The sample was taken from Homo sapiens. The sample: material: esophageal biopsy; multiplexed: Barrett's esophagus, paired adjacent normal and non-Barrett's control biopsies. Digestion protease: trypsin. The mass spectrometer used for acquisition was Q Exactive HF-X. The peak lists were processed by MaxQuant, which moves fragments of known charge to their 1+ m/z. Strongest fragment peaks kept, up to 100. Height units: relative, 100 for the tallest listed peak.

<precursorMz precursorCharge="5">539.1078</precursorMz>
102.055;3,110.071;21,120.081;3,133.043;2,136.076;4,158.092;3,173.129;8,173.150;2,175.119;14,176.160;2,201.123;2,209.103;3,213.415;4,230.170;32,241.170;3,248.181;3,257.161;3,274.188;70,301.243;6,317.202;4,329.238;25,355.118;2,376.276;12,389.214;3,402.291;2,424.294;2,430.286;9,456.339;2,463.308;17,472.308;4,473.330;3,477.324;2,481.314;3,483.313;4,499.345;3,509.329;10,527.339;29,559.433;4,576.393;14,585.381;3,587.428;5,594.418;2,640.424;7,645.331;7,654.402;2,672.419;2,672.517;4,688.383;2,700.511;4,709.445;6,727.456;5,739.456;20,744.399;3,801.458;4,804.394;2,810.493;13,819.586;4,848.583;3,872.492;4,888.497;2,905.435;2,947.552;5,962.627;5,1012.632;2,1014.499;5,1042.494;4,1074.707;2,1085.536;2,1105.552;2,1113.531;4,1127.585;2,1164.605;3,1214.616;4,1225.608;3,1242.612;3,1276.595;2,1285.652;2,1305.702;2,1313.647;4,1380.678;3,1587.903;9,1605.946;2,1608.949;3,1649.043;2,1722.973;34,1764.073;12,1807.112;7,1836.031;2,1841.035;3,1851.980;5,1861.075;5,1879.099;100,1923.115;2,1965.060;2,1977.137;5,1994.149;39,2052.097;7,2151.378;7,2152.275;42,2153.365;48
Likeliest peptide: (tmt)-VPTISINK(tmt)TDGC(cam)HAYLSK(tmt)
Match confidence: firm, 99%
Mods: a TMT 6/10/11-plex tag on the N-terminus, a TMT 6/10/11-plex tag on K8, carbamidomethylation on C12 and a TMT 6/10/11-plex tag on K18; Elemental formula: C111[13C]12H202N27[15N]3O34S; Theoretical neutral mass: 2690.5034 Da; Precursor mass error: -0.3 ppm; Bonds covered: 13 of 17; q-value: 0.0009; Precursor neutral mass: 2690.503 Da
Ions assigned: 376.276 (y1), 463.308 (y2), 576.393 (y3), 739.456 (y4), 810.493 (y5), 947.552 (y6), 1164.605 (y8), 1380.678 (y10), 1851.980 (y12), 1965.060 (y13), 2052.097 (y14), 329.238 (b1), 527.339 (b3), 640.424 (b4), 727.456 (b5), 509.329 (b3-H2O), 709.445 (b5-H2O), 301.243 (a1), 499.345 (a3), 355.118 (internal-GC(cam)H), 688.383 (internal-NK(tmt)TD), 110.071 (imm H), 133.043 (imm C(cam)), 136.076 (imm Y), 230.170 (cleaved tag)